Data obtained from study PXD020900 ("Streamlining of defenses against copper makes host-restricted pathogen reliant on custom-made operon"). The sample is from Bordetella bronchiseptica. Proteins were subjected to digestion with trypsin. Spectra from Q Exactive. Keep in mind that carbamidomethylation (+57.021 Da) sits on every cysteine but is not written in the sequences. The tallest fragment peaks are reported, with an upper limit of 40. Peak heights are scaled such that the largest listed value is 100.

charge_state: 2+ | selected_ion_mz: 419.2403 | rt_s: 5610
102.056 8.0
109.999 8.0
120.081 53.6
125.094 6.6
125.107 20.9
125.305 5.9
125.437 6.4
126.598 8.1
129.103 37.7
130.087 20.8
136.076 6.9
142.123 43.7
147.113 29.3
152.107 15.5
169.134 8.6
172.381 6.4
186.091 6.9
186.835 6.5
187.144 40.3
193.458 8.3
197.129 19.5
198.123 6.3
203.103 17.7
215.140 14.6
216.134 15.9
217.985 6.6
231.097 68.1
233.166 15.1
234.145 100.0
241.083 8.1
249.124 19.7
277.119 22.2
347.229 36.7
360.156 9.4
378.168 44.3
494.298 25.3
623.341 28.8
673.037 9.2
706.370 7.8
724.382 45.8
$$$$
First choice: LTEFLSK (confident, 99%)
Modifications: none; Chemical formula: C39H64N8O12; Monoisotopic mass: 836.4644 Da; Precursor mass error: +2.0 ppm; Explained intensity: 76%; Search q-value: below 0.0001; Observed mass: 836.466 Da
Peaks accounted for: 147.113 is y1 | 234.145 is y2 | 347.229 is y3 | 494.298 is y4 | 623.341 is y5 | 724.382 is y6 | 215.140 is b2 | 129.103 is y1-H2O | 130.087 is y1-NH3 | 216.134 is y2-H2O | 197.129 is b2-H2O | 187.144 is a2 | 203.103 is TE-CO internal | 231.097 is TE internal | 249.124 is EF-CO internal | 277.119 is EF internal | 360.156 is TEF-H2O internal | 378.168 is TEF internal | 102.056 is imm(E) | 120.081 is imm(F)